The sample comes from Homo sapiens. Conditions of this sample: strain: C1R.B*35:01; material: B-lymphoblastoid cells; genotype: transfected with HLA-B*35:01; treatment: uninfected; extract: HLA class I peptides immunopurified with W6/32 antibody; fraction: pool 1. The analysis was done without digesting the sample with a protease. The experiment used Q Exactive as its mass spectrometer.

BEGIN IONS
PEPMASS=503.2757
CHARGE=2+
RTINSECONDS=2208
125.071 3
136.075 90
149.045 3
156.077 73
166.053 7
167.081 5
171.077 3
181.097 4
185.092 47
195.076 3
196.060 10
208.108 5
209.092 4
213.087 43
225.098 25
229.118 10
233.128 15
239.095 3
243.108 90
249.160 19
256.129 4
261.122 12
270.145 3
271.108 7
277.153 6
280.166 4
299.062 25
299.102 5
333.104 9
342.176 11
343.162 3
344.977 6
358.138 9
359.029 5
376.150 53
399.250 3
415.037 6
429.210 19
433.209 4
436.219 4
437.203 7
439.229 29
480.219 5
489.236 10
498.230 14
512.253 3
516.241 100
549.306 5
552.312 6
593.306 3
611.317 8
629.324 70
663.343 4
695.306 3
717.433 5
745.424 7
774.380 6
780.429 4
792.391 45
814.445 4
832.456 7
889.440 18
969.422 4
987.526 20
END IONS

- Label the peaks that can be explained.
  {"156.077": "y1+ +H", "243.108": "y2+ +S", "342.176": "y3+ +V", "439.229": "y4+ +P", "552.312": "y5+ +I", "780.429": "y7+ +VE", "225.098": "y2-H2O+", "663.343": "y6-H2O+", "208.108": "b2-H2O+", "209.092": "b2-NH3+", "436.219": "b4-H2O+", "437.203": "b4-NH3+", "549.306": "b5-H2O+", "745.424": "b7-H2O+", "832.456": "b8-H2O+"}

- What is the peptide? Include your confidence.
  QPVEIPVSH
Probability correct: 99%
Also possible: n/a
Probable co-eluting peptide: DPYLSSVSH/2 at m/z 502.74, with b2+ 213.087, b3+ 376.150, y4+ 429.210, b4+ 489.236, y5+ 516.241, y6+ 629.324, y7+ 792.391, y8+ 889.440